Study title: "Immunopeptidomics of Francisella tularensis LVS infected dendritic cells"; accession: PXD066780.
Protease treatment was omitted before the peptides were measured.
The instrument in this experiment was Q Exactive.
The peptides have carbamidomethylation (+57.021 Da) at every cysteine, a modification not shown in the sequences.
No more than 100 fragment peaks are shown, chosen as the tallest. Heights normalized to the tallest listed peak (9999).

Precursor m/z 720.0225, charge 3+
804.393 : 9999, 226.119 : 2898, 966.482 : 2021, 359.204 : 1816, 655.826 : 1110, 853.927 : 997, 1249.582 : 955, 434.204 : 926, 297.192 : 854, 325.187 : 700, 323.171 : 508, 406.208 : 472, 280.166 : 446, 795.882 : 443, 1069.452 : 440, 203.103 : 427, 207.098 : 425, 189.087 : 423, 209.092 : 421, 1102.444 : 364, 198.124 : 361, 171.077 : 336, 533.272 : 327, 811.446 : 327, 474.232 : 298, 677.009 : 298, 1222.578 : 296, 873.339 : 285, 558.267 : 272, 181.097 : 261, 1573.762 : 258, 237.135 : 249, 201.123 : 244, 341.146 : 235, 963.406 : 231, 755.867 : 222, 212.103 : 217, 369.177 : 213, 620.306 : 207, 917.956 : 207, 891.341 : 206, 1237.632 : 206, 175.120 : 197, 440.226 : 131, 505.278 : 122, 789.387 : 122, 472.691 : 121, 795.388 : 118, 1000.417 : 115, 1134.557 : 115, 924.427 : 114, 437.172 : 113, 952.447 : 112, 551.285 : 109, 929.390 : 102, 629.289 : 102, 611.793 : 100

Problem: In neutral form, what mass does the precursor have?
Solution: With 1.00728 as the proton mass, (m/z − 1.00728) × 3 = 2157.046 Da.

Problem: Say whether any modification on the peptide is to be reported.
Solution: None.

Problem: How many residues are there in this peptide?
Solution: 20 amino acid residues.

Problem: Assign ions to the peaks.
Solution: y1 +R 175.120, y3 +SP 359.204, y4 +D 474.232, y11^2 620.306, y12^2 +A 655.826, y14^2 +AE 755.867, y15^2 +P 804.393, y16^2 +V 853.927, y17^2 +Q 917.956, y18^2 +P 966.482, y19^3 +P 677.009, b5 551.285, y11-NH3 1222.578, y11-NH3^2 611.793, y15-H2O^2 795.388, y15-NH3^2 795.882, b2-H2O 209.092, b4-H2O 434.204, b5-H2O 533.272, internal PQ-CO 198.124, internal PQ 226.119, internal PPQ 323.171, internal PQV 325.187, internal PAEA 369.177

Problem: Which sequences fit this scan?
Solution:
  EPPQVPAEAPQPRASEDSPR - 99%